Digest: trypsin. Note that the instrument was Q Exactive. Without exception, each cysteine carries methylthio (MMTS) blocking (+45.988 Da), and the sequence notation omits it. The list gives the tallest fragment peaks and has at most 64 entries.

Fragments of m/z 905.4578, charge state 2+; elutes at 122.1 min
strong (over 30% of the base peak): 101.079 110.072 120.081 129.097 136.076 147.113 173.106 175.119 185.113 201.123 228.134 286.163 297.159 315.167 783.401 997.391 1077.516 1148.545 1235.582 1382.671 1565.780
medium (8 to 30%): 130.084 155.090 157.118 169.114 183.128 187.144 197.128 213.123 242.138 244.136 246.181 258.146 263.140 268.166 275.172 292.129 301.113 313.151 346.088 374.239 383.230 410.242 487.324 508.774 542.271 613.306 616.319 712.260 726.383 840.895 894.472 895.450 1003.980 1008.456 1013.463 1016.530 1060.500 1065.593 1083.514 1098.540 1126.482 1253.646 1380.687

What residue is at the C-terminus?
Lysine, symbol K.

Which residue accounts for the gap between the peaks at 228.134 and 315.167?
Gap of 87.033 observed, consistent with residue mass 87.032 for serine (S).

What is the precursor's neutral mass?
1808.901 Da, obtained as 2 × (m/z − 1.00728).

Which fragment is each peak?
Imm-F at 120.081; y_1-NH3 at 130.084; y_1 at 147.113; b_2 at 228.134; y_2-NH3 at 258.146; y_2 at 275.172; b_3-H2O at 297.159; b_3 at 315.167; y_3 at 374.239; b_4-H2O at 410.242; y_4 at 487.324; y_9-NH3 at 1060.500; y_9 at 1077.516; y_10 at 1148.545; y_11 at 1235.582; y_12 at 1382.671

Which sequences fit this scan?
{"INSIFSANSMEEIVQK": "99%"}